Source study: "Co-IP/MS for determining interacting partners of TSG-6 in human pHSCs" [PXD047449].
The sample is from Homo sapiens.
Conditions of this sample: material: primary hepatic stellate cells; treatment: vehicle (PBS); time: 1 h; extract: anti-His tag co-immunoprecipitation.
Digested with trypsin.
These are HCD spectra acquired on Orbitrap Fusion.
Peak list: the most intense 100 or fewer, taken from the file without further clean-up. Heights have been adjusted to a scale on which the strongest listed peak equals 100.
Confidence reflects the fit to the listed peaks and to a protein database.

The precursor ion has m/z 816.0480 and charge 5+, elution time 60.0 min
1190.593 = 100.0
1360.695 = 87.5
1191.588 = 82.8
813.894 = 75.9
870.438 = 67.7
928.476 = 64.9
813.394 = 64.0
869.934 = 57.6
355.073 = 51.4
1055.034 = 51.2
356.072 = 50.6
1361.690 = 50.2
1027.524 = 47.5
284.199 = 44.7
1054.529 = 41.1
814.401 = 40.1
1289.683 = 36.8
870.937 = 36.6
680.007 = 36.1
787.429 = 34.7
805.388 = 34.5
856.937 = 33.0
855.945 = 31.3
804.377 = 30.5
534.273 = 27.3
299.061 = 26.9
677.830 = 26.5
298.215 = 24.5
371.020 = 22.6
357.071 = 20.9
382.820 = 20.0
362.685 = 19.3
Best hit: VSDYKHHWSDVLTGLIQGALVAILVAVYVSDFFKER (prob. 0.60); or something else (prob. 0.40)
Identified fragments: 1190.593: y9; 1360.695: y11; 1191.588: y9 13C; 813.894: b14^2+ 13C; 870.438: b15^2+ 13C; 813.394: b14^2+; 869.934: b15^2+; 1055.034: b19^2+ 13C; 1361.690: y11 13C; 1027.524: y8; 284.199: internal GLI; 1054.529: b19^2+; 814.401: b14^2+ 13C2; 870.937: b15^2+ 13C2; 298.215: internal AIL